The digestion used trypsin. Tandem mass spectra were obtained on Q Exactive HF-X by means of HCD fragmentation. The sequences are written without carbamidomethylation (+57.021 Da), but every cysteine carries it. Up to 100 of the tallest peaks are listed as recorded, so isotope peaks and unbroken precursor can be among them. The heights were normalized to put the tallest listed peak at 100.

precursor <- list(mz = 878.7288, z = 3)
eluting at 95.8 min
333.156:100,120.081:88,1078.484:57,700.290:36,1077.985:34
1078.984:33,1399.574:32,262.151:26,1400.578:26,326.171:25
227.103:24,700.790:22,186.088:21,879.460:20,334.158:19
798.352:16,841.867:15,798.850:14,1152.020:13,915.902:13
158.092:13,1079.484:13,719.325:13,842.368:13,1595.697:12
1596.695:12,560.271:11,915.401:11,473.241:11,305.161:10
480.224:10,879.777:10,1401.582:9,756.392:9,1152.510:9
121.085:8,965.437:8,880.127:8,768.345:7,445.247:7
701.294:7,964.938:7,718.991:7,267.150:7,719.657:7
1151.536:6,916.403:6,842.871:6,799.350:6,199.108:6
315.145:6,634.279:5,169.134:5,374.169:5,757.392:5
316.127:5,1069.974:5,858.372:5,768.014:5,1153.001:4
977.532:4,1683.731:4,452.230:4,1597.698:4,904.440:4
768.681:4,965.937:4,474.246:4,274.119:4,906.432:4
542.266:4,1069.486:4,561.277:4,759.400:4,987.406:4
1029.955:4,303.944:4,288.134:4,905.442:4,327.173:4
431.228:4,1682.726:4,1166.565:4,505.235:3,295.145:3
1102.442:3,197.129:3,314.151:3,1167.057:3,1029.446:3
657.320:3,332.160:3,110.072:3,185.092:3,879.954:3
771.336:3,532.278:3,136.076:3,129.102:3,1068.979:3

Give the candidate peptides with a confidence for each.
NAFFPEVFSPVPAEDESHEQDSR [secure, 99%]

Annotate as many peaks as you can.
333.16 b3 | 120.08 F immonium | 1078.48 y19(2+)+i | 700.29 y12(2+) | 1077.99 y19(2+) | 1078.98 y19(2+)+2i | 1399.57 y12 | 262.15 y2 | 1400.58 y12+i | 326.17 int(PEV) | 227.10 int(PE) | 700.79 y12(2+)+i | 186.09 b2 | 334.16 b3+i | 798.35 y14(2+) | 841.87 y15(2+) | 798.85 y14(2+)+i | 915.90 y16(2+)+i | 158.09 a2 | 1079.48 y19(2+)+3i | 842.37 y15(2+)+i | 1595.70 y14 | 1596.70 y14+i | 560.27 int(PEVFS) | 915.40 y16(2+) | 473.24 int(FPEV) | 305.16 a3 | 480.22 b4 | 1401.58 y12+2i | 121.09 F immonium+i | 965.44 y17(2+)+i | 768.35 y20(3+)+i | 701.29 y12(2+)+2i | 964.94 y17(2+) | 267.15 int(FF-CO) | 916.40 y16(2+)+2i | 842.87 y15(2+)+2i | 799.35 y14(2+)+2i | 199.11 int(PE-CO) | 315.15 b3-H2O | 634.28 y5 | 169.13 int(PV-CO) | 374.17 int(FPE) | 316.13 b3-NH3 | 858.37 y7 | 768.01 y20(3+) | 1683.73 y15+i | 452.23 a4 | 1597.70 y14+2i | 768.68 y20(3+)+2i | 965.94 y17(2+)+2i | 474.25 int(FPEV)+i | 1069.49 y19-H2O(2+)+i | 561.28 int(PEVFS)+i | 987.41 y8 | 327.17 int(PEV)+i | 431.23 int(VFSP) | 1682.73 y15 | 505.24 y4 | 295.15 int(FF) | 1102.44 y9 | 197.13 int(PV) | 314.15 int(FSP-H2O) | 657.32 int(PEVFSP) | 332.16 int(FSP) | 110.07 H immonium | 185.09 int(SP) | 771.34 y6 | 1068.98 y19-H2O(2+)